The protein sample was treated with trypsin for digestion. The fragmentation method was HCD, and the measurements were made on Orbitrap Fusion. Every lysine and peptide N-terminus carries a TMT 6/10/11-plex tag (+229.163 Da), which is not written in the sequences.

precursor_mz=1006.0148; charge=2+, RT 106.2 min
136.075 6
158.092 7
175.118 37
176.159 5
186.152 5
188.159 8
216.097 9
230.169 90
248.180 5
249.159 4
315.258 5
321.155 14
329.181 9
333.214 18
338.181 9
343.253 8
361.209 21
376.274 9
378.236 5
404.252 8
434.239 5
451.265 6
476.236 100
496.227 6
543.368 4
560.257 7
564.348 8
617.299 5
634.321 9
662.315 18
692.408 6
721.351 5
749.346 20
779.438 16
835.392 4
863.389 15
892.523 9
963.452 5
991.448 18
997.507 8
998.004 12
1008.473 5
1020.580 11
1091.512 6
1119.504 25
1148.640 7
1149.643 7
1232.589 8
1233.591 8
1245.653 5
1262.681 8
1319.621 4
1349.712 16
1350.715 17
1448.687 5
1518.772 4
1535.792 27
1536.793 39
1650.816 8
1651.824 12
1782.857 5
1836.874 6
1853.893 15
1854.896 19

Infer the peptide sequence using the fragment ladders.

The precursor sits at m/z 1006.0148 with charge 2+, so the neutral mass is 2010.015 Da.

Start at 19.018 (water plus a proton) and follow the y series from the C-terminus:
y1 175.118: +156.100 = R
y2 338.181: +163.063 = Y
y3 451.265: +113.084 = L/I
y4 564.348: +113.083 = L/I
y5 692.408: +128.060 = Q
y6 779.438: +87.030 = S
y7 892.523: +113.085 = L/I
y8 1020.580: +128.057 = Q
y9 1148.640: +128.060 = Q
y10 1262.681: +114.041 = N
y11 1349.712: +87.031 = S
y12 1535.792: +186.080 = W
y13 1650.816: +115.024 = D
Delta mass, final y ion to intact peptide (MH+): 360.21 = M with the terminal +229.16

b ladder from the N-terminus, baseline proton = 1.007:
b1 361.209: +360.202 = M with the terminal +229.16
b2 476.236: +115.027 = D
b3 662.315: +186.079 = W
b4 749.346: +87.031 = S
b5 863.389: +114.043 = N
b6 991.448: +128.059 = Q
b7 1119.504: +128.056 = Q
b8 1232.589: +113.085 = L/I
b9 1319.621: +87.032 = S

MDWSNQQISQLLYR matches; calculated mass 2010.020 Da. The ladders do not distinguish L from I.

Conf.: 99%
Annotation: imm. Y (136.08); y1-NH3 (158.09); y1 (175.12); internal SQ (216.10); tag ion (230.17); y2-NH3 (321.16); internal QIS (329.18); a1 (333.21); y2 (338.18); b1 (361.21); y3-NH3 (434.24); y3 (451.27); b2 (476.24); y4 (564.35); a3 (634.32); b3 (662.32); y5 (692.41); a4 (721.35); b4 (749.35); y6 (779.44); a5 (835.39); b5 (863.39); y7 (892.52); a6 (963.45); b6 (991.45); parent-NH3(2+) (997.51); parent-NH3(2+) M+1 (998.00); y8 (1020.58); a7 (1091.51); b7 (1119.50); y9 (1148.64); y9 M+1 (1149.64); b8 (1232.59); b8 M+1 (1233.59); y10-NH3 (1245.65); y10 (1262.68); b9 (1319.62); y11 (1349.71); y11 M+1 (1350.72); y12-NH3 (1518.77); y12 (1535.79); y12 M+1 (1536.79); y13 (1650.82); y13 M+1 (1651.82)